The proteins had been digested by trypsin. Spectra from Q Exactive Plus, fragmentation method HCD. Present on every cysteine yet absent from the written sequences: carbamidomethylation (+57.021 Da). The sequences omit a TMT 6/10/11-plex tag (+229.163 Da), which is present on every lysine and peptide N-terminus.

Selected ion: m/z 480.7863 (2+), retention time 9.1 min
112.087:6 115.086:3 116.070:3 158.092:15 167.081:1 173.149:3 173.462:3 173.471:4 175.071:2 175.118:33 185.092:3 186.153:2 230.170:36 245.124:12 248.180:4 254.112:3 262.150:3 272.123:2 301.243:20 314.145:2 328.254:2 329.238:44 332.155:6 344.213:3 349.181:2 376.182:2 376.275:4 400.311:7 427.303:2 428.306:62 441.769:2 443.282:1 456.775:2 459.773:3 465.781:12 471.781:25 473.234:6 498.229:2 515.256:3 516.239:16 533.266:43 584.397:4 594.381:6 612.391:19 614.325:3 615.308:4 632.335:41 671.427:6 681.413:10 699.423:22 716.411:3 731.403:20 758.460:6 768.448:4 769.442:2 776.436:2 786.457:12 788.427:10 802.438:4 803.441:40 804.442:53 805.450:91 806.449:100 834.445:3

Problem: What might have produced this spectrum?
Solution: VVPSSSR
How sure: 0.99

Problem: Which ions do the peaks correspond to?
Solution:
mz,ion
428.306,b2
329.238,b1
533.266,y5
632.335,y6
230.170,whole tag
175.118,y1
471.781,p-H2O++
699.423,b5
301.243,a1
612.391,b4
516.239,y5-NH3
158.092,y1-NH3
245.124,y2-NH3
786.457,b6
681.413,b5-H2O
400.311,a2
594.381,b4-H2O
112.087,immonium R-NH3
671.427,a5
332.155,y3-NH3
758.460,a6
584.397,a4
768.448,b6-H2O
615.308,y6-NH3
254.112,PSS-H2O internal
515.256,y5-H2O
185.092,PS internal
262.150,y2
614.325,y6-H2O
272.123,PSS internal
175.071,SS internal
349.181,y3
167.081,PS-H2O internal

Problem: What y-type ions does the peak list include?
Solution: y1, y2, y3, y5 and y6.

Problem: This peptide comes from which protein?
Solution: 60S ribosomal protein L2-like protein (CTHT_0023090, G0S4P8, Chaetomium thermophilum), residues 157 to 163.